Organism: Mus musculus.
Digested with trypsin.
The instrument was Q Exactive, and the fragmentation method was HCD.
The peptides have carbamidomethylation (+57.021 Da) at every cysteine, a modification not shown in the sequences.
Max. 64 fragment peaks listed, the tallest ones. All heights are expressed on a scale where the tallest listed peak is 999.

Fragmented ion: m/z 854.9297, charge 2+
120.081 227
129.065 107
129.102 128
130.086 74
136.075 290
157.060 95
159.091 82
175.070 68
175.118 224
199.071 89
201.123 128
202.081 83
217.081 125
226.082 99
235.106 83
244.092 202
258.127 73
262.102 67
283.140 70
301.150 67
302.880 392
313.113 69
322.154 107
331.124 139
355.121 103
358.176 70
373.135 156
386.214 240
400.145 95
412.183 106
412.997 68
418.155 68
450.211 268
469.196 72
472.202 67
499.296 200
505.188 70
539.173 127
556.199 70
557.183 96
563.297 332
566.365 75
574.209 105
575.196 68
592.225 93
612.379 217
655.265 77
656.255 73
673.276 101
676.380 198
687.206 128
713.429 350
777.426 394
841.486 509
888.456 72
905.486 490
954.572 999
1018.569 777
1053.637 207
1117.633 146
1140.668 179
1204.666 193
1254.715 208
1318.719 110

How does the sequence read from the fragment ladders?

At charge 2+, a precursor m/z of 854.9297 gives a neutral mass of 1707.845 Da.

y fragments, read from the C-terminus, starting with one water and one proton (19.018):
y1 175.118: +156.100 = R
y2 322.154: +147.036 = M(+15.99)
y3 450.211: +128.057 = Q
y4 563.297: +113.086 = L/I
y5 676.380: +113.083 = L/I
y6 777.426: +101.046 = T
y7 905.486: +128.060 = Q
y8 1018.569: +113.083 = L/I
y9 1117.633: +99.064 = V
y10 1204.666: +87.033 = S
y11 1318.719: +114.053 = N
Taking the last y ion from MH+ leaves 390.13 = a gap of unknown composition

Stepping through the b ions from the N-terminus, beginning from a proton (1.007):
b2 175.070: +174.063 = perhaps S + S
b3 262.102: +87.032 = S
b5 505.188: +243.086 = a gap, perhaps D + Q, or E + N, or G + W
b6 592.225: +87.037 = S

Across the two ladders, b 262.102 to the complement of y 1318.719: 129.04 = E

Sequence with mass gaps: [174.063]SENSVLQTLLQM[Oxidation]R. Each L may be isoleucine.

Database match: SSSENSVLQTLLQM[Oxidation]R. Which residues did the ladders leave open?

174.063 Da is SS, whose residues add up to 174.064.
Total: 1707.846 Da calculated, 1707.845 Da from the precursor.

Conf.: 99%
Ion assignments:
m/z 157.060: b(2)-H2O
m/z 175.070: b(2)
m/z 175.118: y(1)
m/z 244.092: b(3)-H2O
m/z 262.102: b(3)
m/z 283.140: internal NSV-H2O
m/z 301.150: internal NSV
m/z 313.113: internal SEN-H2O
m/z 322.154: y(2)
m/z 331.124: internal SEN
m/z 373.135: b(4)-H2O
m/z 386.214: y(3)-CH4SO
m/z 418.155: internal SSEN
m/z 450.211: y(3)
m/z 499.296: y(4)-CH4SO
m/z 505.188: b(5)
m/z 563.297: y(4)
m/z 574.209: b(6)-H2O
m/z 575.196: b(6)-NH3
m/z 592.225: b(6)
m/z 612.379: y(5)-CH4SO
m/z 673.276: b(7)-H2O
m/z 676.380: y(5)
m/z 713.429: y(6)-CH4SO
m/z 777.426: y(6)
m/z 841.486: y(7)-CH4SO
m/z 888.456: y(7)-NH3
m/z 905.486: y(7)
m/z 954.572: y(8)-CH4SO
m/z 1018.569: y(8)
m/z 1053.637: y(9)-CH4SO
m/z 1117.633: y(9)
m/z 1140.668: y(10)-CH4SO
m/z 1204.666: y(10)
m/z 1254.715: y(11)-CH4SO
m/z 1318.719: y(11)